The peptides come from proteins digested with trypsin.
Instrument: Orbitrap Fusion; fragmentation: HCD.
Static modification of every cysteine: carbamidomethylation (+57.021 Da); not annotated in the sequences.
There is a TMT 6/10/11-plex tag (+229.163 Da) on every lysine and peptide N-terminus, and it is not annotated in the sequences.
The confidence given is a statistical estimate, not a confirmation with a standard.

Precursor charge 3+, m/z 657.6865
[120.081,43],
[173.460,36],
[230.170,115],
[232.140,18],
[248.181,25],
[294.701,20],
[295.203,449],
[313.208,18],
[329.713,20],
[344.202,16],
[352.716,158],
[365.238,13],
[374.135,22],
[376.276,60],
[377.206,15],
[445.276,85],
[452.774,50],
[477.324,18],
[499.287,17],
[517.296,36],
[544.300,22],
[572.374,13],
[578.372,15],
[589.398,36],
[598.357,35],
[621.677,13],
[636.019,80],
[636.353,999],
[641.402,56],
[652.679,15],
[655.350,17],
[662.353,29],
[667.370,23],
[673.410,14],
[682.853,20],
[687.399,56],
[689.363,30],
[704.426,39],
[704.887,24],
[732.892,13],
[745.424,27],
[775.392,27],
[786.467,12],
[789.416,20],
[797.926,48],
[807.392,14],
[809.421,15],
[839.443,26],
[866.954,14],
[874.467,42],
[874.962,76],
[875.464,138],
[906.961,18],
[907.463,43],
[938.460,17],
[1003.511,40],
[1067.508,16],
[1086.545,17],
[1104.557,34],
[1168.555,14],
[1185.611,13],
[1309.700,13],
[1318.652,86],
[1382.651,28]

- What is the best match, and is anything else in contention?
  M[Oxidation]WVFEETVN[Deamidated]GRK
Assignment confidence: 99%

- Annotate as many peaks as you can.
  120.081: immonium F | 230.170: whole tag | 295.203: y3++ | 344.202: y4-NH3++ | 352.716: y4++ | 376.276: y1+ | 377.206: b1+ | 452.774: y6++ | 499.287: b2-CH4SO+ | 517.296: y7++ | 572.374: y3-NH3+ | 589.398: y3+ | 598.357: b3-CH4SO+ | 636.353: precursor-CH4SO+++ | 655.350: y9++ | 662.353: b3+ | 687.399: y4-NH3+ | 704.426: y4+ | 704.887: y10++ | 745.424: b4-CH4SO+ | 786.467: y5-NH3+ | 789.416: y11-NH3++ | 797.926: y11++ | 809.421: b4+ | 874.467: b5-CH4SO+ | 938.460: b5+ | 1003.511: b6-CH4SO+ | 1067.508: b6+ | 1104.557: b7-CH4SO+ | 1168.555: b7+ | 1309.700: y9+ | 1318.652: b9-CH4SO+ | 1382.651: b9+

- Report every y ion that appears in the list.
  y1, y3, y4, y6, y7, y9, y10 and y11.

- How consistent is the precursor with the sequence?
  Against the calculated m/z of 657.6852, the error is +2.0 ppm.

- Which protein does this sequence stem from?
  Glycerol-3-phosphate dehydrogenase 1-like protein (GPD1L, Q8N335), residues 40 to 51.

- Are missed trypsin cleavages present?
  1, located after R11.